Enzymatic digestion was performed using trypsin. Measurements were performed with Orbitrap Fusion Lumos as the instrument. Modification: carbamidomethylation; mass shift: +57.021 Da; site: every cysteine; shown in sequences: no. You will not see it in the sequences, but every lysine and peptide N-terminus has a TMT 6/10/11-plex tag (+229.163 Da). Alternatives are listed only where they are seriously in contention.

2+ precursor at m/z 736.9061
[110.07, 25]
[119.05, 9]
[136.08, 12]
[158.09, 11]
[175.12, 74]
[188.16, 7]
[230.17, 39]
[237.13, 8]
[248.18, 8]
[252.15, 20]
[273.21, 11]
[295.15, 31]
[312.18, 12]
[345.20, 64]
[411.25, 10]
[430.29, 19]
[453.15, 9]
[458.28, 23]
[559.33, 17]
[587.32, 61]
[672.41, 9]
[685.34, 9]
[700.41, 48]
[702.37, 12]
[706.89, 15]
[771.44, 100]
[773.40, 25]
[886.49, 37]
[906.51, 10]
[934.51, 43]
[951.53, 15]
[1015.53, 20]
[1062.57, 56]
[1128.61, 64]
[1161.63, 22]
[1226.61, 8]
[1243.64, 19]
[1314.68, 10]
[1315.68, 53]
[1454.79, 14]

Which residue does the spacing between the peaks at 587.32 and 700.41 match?
Between the peaks lies a gap of 113.09, matching leucine or isoleucine (L/I), for which the residue mass is 113.08.

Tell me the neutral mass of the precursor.
Multiplying (m/z − 1.00728) by 2 gives a neutral mass of 1471.798 Da.

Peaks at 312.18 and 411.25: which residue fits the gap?
That is a gap of 99.07, so it matches valine (V) (residue mass 99.07).

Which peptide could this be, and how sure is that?
DLELAYQVHR
Conf.: 99%
Could also be: none

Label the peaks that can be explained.
175.12 (y1), 312.18 (y2), 411.25 (y3), 702.37 (y5), 773.40 (y6), 886.49 (y7), 1015.53 (y8), 1128.61 (y9), 345.20 (b1), 458.28 (b2), 587.32 (b3), 700.41 (b4), 771.44 (b5), 934.51 (b6), 1062.57 (b7), 1161.63 (b8), 158.09 (y1-NH3), 295.15 (y2-NH3), 685.34 (y5-NH3), 430.29 (a2), 559.33 (a3), 672.41 (a4), 906.51 (a6), 237.13 (internal VH), 110.07 (Imm-H), 136.08 (Imm-Y), 230.17 (cleaved tag)

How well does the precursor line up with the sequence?
Using the theoretical m/z of 736.9066, one obtains an error of -0.7 ppm.

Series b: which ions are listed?
b1, b2, b3, b4, b5, b6, b7 and b8.